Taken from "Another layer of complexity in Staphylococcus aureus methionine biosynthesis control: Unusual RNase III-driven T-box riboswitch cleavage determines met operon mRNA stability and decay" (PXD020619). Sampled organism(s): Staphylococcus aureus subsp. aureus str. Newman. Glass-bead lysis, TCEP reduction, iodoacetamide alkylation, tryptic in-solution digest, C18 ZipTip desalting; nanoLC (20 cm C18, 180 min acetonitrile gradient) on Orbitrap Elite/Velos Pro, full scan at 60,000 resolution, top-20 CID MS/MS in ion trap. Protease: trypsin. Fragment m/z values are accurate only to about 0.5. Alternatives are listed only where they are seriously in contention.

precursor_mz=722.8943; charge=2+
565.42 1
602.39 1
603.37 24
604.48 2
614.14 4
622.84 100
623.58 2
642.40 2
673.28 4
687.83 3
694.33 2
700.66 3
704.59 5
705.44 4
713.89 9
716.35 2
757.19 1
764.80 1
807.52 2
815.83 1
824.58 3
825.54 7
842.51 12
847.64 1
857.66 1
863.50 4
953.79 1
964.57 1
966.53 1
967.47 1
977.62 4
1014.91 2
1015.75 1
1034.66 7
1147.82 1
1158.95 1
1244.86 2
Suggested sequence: VTPIGNFIPGTYR[Label:13C(6)15N(4)] (99%)
Elemental formula: C61[13C]6H103N13[15N]4O18
Theoretical neutral mass: 1443.7750 Da
Precursor mass error: -0.6 ppm
Matched intensity: 78%
Observed mass: 1443.774 Da
Stretches of unproven order: V1-T2, P3-I4, P9-R13
Fragment assignments:
603.37 → y5
604.48 → y5 13C
622.84 → y11++
713.89 → prec-H2O++
716.35 → y6
824.58 → b8-H2O
825.54 → b8-NH3
842.51 → b8
863.50 → y7
977.62 → y8
1034.66 → y9
1244.86 → y11